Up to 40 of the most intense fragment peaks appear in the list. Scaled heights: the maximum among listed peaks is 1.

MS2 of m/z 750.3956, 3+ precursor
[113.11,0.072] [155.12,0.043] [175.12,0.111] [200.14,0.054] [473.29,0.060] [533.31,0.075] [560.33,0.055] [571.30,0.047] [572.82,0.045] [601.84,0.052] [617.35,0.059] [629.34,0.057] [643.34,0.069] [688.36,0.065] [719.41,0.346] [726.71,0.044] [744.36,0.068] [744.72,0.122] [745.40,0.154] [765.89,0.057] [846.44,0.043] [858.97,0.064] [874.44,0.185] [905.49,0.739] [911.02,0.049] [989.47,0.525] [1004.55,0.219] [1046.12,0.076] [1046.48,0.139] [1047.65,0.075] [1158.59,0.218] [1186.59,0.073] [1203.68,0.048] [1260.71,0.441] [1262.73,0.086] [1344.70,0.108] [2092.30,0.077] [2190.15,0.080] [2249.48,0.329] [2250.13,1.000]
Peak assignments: y1 +R (175.12), y5 (533.31), y7 +SV (719.41), y8 +W (905.49), y9 +V (1004.55), y12(2+) +NGK[+72.0211] (688.36), b3 +[+229.1629]-GVS (473.29), b4 +S (560.33), b5 +G (617.35), b6 +Q (745.40), b7 +E (874.44), b11 (1344.70), b12(2+) +W (765.89), parent-17(3+) (744.72)
Possible sequences: {"[+229.1629]-GVSSGQENGK[+72.0211]VWSVASTVR": "tentative"}

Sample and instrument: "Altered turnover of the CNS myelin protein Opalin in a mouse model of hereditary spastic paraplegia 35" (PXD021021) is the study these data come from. The sample was prepared from Mus musculus. Experimental condition: material: brain myelin; mixed conditions: wild type and FA2H knockout at 6, 13 and 17 months. The proteins underwent trypsin digestion. Acquisition instrument: LTQ Orbitrap Velos. Fragment m/z values are singly charged equivalents where a charge could be assigned, and as recorded otherwise.